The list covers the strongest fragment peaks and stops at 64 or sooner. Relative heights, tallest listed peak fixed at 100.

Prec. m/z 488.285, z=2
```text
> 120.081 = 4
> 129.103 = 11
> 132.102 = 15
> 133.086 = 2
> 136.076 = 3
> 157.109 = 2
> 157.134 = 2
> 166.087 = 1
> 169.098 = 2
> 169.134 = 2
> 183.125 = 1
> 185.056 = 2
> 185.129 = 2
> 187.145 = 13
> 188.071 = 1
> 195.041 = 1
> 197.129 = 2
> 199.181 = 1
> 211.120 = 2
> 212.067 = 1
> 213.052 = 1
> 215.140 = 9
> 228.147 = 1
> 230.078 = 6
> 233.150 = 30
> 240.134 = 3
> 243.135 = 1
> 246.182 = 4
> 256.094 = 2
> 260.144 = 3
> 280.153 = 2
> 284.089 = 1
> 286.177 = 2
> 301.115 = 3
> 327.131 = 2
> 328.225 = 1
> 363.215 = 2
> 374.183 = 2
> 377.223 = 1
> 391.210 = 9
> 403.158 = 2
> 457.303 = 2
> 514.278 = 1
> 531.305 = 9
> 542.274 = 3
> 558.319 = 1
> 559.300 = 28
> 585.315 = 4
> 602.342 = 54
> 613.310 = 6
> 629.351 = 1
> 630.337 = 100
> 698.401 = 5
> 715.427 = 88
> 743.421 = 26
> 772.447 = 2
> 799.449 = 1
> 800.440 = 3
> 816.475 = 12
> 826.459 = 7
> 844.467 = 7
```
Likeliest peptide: RAYPAAITI 0.99
PTMs: none
Molecular formula: C45H74N12O12
Calculated monoisotopic mass: 974.5549 Da
From protein: E3 ubiquitin-protein ligase UBR5 (UBR5, O95071)
Taxon: Homo sapiens
Explained peaks:
| m/z | ion |
|---|---|
| 132.102 | y1 |
| 136.076 | immonium Y |
| 157.134 | int(AI-CO) |
| 169.098 | int(PA) |
| 185.129 | int(AI) |
| 211.120 | b2-NH3 |
| 215.140 | y2-H2O |
| 228.147 | b2 |
| 233.150 | y2 |
| 240.134 | int(PAA) |
| 280.153 | b5++ |
| 286.177 | int(AIT) |
| 328.225 | y3-H2O |
| 363.215 | a3 |
| 374.183 | b3-NH3 |
| 391.210 | b3 |
| 531.305 | a5 |
| 542.274 | b5-NH3 |
| 559.300 | b5 |
| 602.342 | a6 |
| 613.310 | b6-NH3 |
| 630.337 | b6 |
| 715.427 | a7 |
| 743.421 | b7 |
| 816.475 | a8 |
| 826.459 | b8-H2O |
| 844.467 | b8 |

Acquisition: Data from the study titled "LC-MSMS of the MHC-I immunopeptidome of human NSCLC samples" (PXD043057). The sample derives from Homo sapiens. Experimental condition: material: lung tumor tissue; clinical group: non-small cell lung carcinoma; extract: MHC class I immunoprecipitation (W6/32), eluted peptides. Which protease was used? None; the peptides were measured undigested. Acquisition was done on orbitrap.